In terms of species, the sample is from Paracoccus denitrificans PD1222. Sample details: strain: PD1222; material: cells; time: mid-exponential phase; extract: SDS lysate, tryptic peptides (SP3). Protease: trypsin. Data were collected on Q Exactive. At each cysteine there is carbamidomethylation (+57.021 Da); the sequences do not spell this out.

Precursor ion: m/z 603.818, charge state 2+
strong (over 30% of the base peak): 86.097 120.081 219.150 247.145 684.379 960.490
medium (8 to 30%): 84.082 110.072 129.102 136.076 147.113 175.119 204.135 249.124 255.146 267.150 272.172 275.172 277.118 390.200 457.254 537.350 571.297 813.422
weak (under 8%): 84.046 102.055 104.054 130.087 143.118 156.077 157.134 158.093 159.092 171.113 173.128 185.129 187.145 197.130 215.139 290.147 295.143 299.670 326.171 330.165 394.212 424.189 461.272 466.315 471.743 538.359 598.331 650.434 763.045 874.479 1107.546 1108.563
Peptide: VFFELNGQPR
Posterior probability: 0.99
Modifications: none
Elemental formula: C56H83N15O15
Calculated mass: 1205.6193 Da
Intensity explained: 73%
Backbone bonds with an ion: 7 of 9
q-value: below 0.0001
Residues the ladder does not order: V1-F2, G7-Q8
Ions assigned:
84.046: imm E-H2O
86.097: imm L/I
102.055: imm E
120.081: imm F
158.093: y1-NH3
175.119: y1
219.150: a2
247.145: b2
249.124: int(FE-CO)
255.146: y2-NH3
267.150: int(FF-CO)
272.172: y2
277.118: int(FE)
295.143: int(FF)
390.200: int(FEL)
394.212: b3
424.189: int(FFE)
457.254: y4
471.743: y8-H2O^2
571.297: y5
684.379: y6
813.422: y7
960.490: y8